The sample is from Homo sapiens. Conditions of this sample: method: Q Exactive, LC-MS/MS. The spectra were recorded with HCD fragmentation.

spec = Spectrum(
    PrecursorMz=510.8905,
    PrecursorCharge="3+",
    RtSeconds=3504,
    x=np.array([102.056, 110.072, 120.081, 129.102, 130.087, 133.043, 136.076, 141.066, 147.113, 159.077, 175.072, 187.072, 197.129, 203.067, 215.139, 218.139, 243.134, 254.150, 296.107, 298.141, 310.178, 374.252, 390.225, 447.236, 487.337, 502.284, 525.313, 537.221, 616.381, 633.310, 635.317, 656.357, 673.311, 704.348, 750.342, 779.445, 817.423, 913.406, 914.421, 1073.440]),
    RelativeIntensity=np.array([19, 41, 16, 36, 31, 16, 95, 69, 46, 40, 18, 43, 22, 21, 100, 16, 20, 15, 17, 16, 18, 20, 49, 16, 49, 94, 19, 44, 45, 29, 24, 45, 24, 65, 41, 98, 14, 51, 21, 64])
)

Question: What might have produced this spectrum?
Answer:
  ADGTIC(+57.02)YDSTHYK [99%]

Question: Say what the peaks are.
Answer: imm H (110.072) | y1-H2O (129.102) | y1-NH3 (130.087) | imm C(cam) (133.043) | imm Y (136.076) | y1 (147.113) | a2 (159.077) | b2 (187.072) | y2 (310.178) | y3 (447.236) | y8 2+ (537.221) | y5 (635.317) | y6 (750.342) | y7 (913.406) | y8 (1073.440)

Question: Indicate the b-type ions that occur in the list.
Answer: b2.

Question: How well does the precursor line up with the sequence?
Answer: m/z calculated: 510.8892. Resulting error: +2.6 ppm.

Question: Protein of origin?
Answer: Aldo-keto reductase family 1 member A1 (AKR1A1, P14550), residues 129 to 141.